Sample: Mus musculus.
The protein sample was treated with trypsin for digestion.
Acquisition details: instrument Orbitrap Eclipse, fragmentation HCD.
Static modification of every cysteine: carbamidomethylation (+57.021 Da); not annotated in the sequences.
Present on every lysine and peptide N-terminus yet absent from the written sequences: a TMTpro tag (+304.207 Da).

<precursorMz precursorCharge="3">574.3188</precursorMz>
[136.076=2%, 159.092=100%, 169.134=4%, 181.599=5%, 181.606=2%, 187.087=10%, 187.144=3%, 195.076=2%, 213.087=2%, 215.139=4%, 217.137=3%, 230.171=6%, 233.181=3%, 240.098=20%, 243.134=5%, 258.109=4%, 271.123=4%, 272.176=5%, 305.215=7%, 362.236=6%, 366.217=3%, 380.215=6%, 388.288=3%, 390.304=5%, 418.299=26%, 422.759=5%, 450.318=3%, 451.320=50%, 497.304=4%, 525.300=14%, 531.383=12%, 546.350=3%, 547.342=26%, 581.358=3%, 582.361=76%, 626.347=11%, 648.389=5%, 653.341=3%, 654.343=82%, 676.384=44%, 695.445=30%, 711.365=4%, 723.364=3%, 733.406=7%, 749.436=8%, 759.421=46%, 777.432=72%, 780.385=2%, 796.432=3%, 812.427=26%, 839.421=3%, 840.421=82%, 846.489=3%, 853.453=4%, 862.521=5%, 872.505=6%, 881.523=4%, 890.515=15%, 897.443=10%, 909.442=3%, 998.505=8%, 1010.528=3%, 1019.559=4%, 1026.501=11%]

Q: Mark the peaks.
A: 136.076 is immonium Y | 159.092 is immonium W | 305.215 is tag ion | 362.236 is b1 | 451.320 is y1 | 497.304 is a2 | 525.300 is b2 | 582.361 is y2 | 626.347 is a3 | 654.343 is b3 | 695.445 is y3 | 812.427 is a4 | 840.421 is b4 | 881.523 is y4 | 998.505 is a5 | 1026.501 is b5

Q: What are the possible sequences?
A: GYEWWLMK
Posterior probability: 99%
Other contenders: none

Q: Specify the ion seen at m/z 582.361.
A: The ion y2 gives the peak at m/z 582.361; it corresponds to the last 2 residues (MK), charge 1+.